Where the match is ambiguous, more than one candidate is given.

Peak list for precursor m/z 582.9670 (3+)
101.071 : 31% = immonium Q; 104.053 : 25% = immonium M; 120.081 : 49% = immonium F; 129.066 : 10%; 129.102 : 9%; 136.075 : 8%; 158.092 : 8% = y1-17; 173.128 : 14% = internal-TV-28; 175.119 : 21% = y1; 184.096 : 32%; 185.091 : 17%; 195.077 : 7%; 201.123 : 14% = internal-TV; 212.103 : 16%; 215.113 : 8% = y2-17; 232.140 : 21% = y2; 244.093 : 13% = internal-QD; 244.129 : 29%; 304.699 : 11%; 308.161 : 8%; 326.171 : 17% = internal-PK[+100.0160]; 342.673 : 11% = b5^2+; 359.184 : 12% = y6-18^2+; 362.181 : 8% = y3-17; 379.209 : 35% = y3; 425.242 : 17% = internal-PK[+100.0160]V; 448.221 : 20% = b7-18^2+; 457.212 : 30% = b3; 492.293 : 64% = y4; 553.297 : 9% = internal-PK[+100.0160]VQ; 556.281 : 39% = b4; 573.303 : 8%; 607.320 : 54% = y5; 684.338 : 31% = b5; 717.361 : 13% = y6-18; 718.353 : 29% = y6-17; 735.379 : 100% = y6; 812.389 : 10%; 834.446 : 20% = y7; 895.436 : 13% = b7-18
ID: MPK[+100.0160]VQQTVQDLFGR
Match confidence: 0.98
Molecular formula: C76H123N21O24S
Calculated mass: 1745.8771 Da
Precursor mass error: +1.2 ppm
Intensity explained: 81%
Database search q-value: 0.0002
Protein match: Stress-70 protein, mitochondrial (Hspa9, P38647)
Organism: Mus musculus
Stretches of unproven order: M1-K3, Q6-T7

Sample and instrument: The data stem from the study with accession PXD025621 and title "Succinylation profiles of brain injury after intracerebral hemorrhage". The sample derives from Mus musculus. Recorded for this sample: strain: C57BL/6; material: brain tissue; treatment: sham (saline injection); time: 3 days after surgery; extract: succinyllysine-enriched peptides. The digest was prepared with trypsin. MS/MS on Q Exactive HF, fragmentation by HCD.